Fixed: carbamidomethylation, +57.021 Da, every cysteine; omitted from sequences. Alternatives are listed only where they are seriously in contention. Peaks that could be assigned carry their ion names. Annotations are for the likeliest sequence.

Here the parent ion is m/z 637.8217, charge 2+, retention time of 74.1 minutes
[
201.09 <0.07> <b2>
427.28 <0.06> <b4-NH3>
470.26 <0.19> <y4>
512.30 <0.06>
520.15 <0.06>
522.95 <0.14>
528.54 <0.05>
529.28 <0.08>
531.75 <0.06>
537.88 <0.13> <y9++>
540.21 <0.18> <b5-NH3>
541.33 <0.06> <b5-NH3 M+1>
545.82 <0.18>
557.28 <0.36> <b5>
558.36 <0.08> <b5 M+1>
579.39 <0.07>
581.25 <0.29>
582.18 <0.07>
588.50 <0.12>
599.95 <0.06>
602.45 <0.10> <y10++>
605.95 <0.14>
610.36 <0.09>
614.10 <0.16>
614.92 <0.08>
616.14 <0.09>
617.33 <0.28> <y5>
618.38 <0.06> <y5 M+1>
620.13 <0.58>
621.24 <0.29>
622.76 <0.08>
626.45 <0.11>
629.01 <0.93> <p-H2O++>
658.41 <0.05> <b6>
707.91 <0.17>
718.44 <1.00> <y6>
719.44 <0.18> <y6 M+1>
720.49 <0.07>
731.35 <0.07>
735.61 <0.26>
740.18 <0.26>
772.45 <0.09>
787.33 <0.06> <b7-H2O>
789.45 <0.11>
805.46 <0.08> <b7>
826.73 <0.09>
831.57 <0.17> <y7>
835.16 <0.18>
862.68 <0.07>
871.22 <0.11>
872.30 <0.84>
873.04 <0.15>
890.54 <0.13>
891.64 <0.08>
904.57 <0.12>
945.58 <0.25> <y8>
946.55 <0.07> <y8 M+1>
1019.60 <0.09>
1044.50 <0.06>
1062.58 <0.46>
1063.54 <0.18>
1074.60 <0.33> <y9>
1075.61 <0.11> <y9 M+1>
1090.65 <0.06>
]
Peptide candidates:
  AEENITFSVEK[Label:13C(6)15N(2)] [almost certain, 99%]
Modified residues: a heavy SILAC label on K11 | Calculated mass: 1273.6281 Da | Share of listed intensity explained: 43% | Backbone bonds with an ion: 7 of 10 | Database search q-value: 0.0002 | Observed mass: 1273.629 Da

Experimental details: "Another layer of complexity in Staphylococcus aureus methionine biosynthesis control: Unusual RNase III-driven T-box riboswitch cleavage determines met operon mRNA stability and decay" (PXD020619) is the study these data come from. The sample was obtained from Staphylococcus aureus subsp. aureus str. Newman. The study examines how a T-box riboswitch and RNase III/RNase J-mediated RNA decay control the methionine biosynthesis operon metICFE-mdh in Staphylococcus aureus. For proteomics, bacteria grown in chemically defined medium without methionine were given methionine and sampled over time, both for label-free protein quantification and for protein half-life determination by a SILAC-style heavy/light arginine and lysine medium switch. Cleavage enzyme: trypsin. Fragmentation used: CID. Fragment masses are of low resolution, good to about 0.5 m/z.